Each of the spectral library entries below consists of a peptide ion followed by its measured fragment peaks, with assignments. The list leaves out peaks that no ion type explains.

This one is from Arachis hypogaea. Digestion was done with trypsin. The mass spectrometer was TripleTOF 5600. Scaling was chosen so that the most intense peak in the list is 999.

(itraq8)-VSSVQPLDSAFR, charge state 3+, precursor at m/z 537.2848
175.12 873 y1
305.21 811 intact tag
404.28 700 b1
473.30 325 b2-H2O
480.25 396 y4
560.34 999 b3-H2O
578.35 416 b3
708.37 348 y6
805.41 680 y7
Estimated confidence: very strong